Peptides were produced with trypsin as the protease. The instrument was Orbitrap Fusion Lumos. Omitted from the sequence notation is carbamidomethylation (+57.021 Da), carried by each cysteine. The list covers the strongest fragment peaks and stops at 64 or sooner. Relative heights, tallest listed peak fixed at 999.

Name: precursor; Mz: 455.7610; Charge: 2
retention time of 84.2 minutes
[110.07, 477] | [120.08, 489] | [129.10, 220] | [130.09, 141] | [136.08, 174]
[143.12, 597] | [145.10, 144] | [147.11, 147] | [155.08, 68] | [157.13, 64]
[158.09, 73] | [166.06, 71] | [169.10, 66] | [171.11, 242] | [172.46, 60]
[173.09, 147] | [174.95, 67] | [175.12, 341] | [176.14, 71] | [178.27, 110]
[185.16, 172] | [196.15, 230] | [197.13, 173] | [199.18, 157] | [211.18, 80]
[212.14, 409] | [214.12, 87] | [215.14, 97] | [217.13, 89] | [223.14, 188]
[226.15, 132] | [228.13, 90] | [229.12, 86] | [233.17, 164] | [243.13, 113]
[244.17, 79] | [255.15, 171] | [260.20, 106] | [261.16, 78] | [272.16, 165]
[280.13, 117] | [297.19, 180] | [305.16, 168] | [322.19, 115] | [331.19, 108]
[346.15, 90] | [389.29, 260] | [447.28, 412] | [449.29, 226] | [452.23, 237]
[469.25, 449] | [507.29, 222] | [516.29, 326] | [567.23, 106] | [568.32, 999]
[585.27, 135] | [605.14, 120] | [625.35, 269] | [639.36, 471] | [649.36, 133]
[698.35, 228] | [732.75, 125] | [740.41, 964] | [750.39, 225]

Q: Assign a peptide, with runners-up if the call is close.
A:
* GLTAVFFR [99%]

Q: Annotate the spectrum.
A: F immonium at 120.08; a2 at 143.12; internal TA-CO at 145.10; internal TA-H2O at 155.08; y1-NH3 at 158.09; b2 at 171.11; internal TA at 173.09; y1 at 175.12; internal LT-H2O at 197.13; internal LT at 215.14; a3 at 244.17; b3 at 272.16; y2-NH3 at 305.16; y2 at 322.19; y3-NH3 at 452.23; y3 at 469.25; y4 at 568.32; y5 at 639.36; y6 at 740.41

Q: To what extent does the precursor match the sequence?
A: The theoretical m/z is 455.7609, which gives an error of +0.2 ppm.

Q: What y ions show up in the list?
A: y1, y2, y3, y4, y5 and y6.

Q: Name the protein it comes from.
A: AMP-dependent synthetase/ligase domain-containing protein (g.21915, A0A1B6F0X1, Cuerna arida), residues 321 to 328; it is shared, with other genes numbering 2.

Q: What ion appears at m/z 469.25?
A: At m/z 469.25: y3, corresponding to the last 3 residues (FFR), charge 1+.